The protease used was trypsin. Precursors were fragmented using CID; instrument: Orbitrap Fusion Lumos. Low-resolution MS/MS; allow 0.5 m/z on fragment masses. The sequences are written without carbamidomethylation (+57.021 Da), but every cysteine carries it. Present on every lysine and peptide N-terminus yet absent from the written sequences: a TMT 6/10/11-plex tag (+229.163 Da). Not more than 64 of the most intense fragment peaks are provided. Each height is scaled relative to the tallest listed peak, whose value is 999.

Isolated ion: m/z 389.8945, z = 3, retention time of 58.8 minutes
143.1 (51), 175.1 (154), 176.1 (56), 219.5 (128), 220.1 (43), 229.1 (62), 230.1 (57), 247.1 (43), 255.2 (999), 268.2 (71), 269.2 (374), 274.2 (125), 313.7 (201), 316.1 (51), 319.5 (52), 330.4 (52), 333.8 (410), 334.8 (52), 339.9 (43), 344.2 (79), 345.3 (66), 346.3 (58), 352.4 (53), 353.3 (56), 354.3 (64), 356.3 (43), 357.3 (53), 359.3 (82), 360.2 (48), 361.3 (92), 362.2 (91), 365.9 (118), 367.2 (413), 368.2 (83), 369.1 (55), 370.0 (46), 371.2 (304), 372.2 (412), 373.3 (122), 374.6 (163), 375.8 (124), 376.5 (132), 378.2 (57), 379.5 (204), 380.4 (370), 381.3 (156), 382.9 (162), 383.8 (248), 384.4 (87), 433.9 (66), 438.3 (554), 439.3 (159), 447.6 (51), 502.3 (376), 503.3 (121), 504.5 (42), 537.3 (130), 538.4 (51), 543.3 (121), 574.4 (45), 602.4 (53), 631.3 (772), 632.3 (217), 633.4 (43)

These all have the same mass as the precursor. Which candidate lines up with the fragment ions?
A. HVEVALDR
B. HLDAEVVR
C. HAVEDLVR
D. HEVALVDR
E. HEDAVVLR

Answer: C
Matched fragment ions of the b and y series: 3 for A, 8 for B, 13 for C, 4 for D and 2 for E.

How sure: secure, 99%
Fragment assignments: y(1) at 175.1 | b(3)^2 at 269.2 | y(2) at 274.2 | b(4)^2 at 333.8 | y(6)^2 at 365.9 | b(1) at 367.2 | b(1) iso1 at 368.2 | b(2) at 438.3 | b(2) iso1 at 439.3 | y(4) at 502.3 | y(4) iso1 at 503.3 | b(3) at 537.3 | b(3) iso1 at 538.4 | y(5) at 631.3 | y(5) iso1 at 632.3